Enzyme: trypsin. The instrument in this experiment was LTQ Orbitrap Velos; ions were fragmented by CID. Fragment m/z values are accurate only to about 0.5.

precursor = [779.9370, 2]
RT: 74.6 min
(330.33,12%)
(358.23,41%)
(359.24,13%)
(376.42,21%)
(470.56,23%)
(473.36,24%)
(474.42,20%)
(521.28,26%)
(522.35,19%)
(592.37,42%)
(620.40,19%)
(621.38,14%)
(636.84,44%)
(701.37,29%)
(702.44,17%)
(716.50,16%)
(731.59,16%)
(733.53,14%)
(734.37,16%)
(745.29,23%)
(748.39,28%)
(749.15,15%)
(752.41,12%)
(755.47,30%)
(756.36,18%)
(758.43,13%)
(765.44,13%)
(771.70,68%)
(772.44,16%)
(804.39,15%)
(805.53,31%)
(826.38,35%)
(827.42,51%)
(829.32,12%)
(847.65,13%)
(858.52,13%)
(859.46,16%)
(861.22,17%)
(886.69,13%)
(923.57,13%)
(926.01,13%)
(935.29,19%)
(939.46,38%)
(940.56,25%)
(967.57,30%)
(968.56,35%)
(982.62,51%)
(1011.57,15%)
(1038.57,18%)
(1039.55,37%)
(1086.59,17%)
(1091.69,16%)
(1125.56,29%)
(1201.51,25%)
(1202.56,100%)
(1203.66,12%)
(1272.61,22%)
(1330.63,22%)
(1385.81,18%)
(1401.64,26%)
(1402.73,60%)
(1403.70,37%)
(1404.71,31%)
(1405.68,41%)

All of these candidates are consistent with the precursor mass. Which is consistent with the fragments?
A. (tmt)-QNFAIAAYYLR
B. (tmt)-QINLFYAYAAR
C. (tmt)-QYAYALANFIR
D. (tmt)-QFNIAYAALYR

C

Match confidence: firm
Peak annotations: a1 at 330.33, b1 at 358.23, b1 M+1 at 359.24, b2 at 521.28, b3 at 592.37, y5 at 620.40, y6 at 733.53, b4 at 755.47, b4 M+1 at 756.36, y7 at 804.39, b5 at 826.38, b6 at 939.46, b6 M+1 at 940.56, y8 at 967.57, y9 at 1038.57, y10 at 1201.51